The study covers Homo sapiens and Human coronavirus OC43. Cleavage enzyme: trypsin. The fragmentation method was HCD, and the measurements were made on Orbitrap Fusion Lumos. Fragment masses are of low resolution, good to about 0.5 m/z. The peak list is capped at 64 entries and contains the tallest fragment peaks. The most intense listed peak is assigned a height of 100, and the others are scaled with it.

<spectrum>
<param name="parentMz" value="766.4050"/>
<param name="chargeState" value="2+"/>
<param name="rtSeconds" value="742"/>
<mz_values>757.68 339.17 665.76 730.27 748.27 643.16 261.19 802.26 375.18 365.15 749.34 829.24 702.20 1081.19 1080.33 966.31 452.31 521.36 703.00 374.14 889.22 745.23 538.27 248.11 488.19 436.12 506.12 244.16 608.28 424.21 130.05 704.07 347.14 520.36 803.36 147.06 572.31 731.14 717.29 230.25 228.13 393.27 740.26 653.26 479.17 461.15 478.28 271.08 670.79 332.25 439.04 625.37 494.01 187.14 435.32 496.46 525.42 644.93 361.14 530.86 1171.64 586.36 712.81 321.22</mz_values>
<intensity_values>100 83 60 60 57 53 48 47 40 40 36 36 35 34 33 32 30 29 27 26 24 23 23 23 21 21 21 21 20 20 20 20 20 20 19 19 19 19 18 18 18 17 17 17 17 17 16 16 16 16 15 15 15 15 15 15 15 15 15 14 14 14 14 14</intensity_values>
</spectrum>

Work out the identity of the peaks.
147.06 y1 +K; 248.11 y2 +T; 361.14 y3 +L; 643.16 y6 +PGQ; 730.27 y7 +S; 829.24 y8 +V; 966.31 y9 +H; 1080.33 y10 +N; 665.76 y12(2+) +HL; 339.17 b3 +SNH; 452.31 b4 +L; 802.26 b7 +NHV; 889.22 b8 +S; 757.68 precursor-18(2+); 731.14 y7 M+1; 803.36 b7 M+1

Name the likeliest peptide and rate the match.
1. SNHLNHVSPGQLTK: 0.99

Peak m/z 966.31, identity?
Ion: y9. m/z: 966.31. Corresponds to the last 9 residues (HVSPGQLTK), charge 1+.

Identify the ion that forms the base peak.
The peak at m/z 757.68 is the ion precursor-18(2+), which here means the whole peptide after loss of water.

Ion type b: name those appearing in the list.
b3, b4, b7 and b8.

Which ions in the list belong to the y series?
y1, y2, y3, y6, y7, y8, y9, y10 and y12.